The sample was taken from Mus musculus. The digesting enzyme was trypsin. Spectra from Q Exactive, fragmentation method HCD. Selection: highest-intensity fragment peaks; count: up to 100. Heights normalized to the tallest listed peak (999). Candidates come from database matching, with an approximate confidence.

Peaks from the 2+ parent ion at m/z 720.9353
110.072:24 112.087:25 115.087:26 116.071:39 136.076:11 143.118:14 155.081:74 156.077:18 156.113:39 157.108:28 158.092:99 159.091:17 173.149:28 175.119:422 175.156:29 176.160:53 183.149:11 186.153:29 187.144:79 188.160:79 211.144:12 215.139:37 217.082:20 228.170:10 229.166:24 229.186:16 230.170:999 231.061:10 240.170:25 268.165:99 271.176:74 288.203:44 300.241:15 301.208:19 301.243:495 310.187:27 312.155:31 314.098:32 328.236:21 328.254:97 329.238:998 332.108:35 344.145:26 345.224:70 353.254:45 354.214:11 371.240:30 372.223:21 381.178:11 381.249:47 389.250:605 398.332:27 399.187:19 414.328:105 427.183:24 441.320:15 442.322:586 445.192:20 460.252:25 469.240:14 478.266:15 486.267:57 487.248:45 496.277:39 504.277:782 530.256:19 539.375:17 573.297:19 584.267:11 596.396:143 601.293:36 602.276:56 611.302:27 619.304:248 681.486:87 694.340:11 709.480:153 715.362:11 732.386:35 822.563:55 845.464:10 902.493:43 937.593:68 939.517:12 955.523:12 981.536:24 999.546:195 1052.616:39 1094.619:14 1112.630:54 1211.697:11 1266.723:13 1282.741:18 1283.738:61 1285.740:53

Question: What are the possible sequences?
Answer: (+229.16)-VLPGILN(+0.98)DTLR
Reliability: 0.99
Other candidates: none close

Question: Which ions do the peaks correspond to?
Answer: 230.170: cleaved tag; 329.238: b1; 504.277: y4; 389.250: y3; 442.322: b2; 301.243: a1; 175.119: y1; 619.304: y5; 999.546: y9; 709.480: b5; 596.396: b4; 414.328: a2; 158.092: y1-NH3; 268.165: internal LPG; 681.486: a5; 187.144: internal TL-CO; 155.081: internal PG; 271.176: y2-NH3; 937.593: b7; 486.267: y4-H2O; 602.276: y5-NH3; 822.563: b6; 1112.630: y10; 381.249: internal LPGI; 487.248: y4-NH3; 288.203: y2; 902.493: y8; 1052.616: b8; 496.277: internal PGILN(+0.98); 215.139: internal TL; 601.293: y5-H2O; 332.108: internal N(+0.98)DT; 732.386: y6; 314.098: internal N(+0.98)DT-H2O; 371.240: y3-H2O; 157.108: y1-H2O; 611.302: internal PGILN(+0.98)D; 344.145: internal LN(+0.98)D; 112.087: R-NH3 immonium; 981.536: y9-H2O; 372.223: y3-NH3; 217.082: internal DT; 445.192: internal LN(+0.98)DT; 539.375: b3; 1094.619: y10-H2O; 211.144: internal LP; 183.149: internal LP-CO; 715.362: y6-NH3; 231.061: internal N(+0.98)D; 845.464: y7